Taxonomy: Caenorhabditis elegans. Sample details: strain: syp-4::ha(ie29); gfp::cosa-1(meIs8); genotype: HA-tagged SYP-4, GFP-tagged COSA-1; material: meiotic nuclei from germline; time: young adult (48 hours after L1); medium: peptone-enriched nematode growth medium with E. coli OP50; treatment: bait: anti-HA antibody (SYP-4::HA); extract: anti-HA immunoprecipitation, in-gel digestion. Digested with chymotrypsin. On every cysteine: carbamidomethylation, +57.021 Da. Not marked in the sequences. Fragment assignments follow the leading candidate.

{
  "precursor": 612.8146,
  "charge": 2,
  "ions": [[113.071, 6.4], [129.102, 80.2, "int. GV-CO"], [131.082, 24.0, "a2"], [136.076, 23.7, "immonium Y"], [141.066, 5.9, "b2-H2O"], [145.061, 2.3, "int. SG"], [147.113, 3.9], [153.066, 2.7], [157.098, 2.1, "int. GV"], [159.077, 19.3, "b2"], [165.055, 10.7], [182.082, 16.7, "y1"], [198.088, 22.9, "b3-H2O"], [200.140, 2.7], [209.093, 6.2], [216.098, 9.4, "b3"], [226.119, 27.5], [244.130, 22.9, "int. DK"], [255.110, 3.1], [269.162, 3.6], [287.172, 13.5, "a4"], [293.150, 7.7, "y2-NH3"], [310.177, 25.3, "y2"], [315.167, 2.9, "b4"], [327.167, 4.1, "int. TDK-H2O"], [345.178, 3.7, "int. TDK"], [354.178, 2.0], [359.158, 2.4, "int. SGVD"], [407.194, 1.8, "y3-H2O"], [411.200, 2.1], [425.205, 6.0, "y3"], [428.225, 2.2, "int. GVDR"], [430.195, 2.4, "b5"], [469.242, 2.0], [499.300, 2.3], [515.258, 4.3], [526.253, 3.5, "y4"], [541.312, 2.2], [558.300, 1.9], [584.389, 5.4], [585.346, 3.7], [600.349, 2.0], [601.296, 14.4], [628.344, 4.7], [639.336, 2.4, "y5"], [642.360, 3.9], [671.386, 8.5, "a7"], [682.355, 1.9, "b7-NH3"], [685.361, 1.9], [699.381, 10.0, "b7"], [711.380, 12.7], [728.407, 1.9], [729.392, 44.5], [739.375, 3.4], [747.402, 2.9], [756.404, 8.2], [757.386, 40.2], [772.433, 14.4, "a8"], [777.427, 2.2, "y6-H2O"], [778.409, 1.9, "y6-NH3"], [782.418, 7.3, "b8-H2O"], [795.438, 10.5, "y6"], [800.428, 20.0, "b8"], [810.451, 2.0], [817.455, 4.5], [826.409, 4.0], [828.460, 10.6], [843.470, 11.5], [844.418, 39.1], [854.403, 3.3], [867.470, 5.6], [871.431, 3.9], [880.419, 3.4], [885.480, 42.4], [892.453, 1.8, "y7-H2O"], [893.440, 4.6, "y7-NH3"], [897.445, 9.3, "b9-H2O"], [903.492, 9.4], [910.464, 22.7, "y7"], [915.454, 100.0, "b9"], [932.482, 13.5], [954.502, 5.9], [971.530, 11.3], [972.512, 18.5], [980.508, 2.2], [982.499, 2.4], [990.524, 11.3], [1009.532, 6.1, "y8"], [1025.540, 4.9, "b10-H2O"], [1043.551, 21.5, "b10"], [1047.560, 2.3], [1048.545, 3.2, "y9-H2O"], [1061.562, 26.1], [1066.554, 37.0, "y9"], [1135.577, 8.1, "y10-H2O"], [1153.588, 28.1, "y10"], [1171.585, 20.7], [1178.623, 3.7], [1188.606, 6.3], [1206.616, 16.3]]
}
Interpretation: ASGVDRLTDKY (confidence 99%)
Elemental formula: C52H85N15O19
Theoretical neutral mass: 1223.6146 Da
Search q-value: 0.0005
Protein match: Mitochondrial import inner membrane translocase subunit Tim21 (CELE_F32A11.1, O62198)
Protein positions: 300-310
Order not fixed by the main ion series: none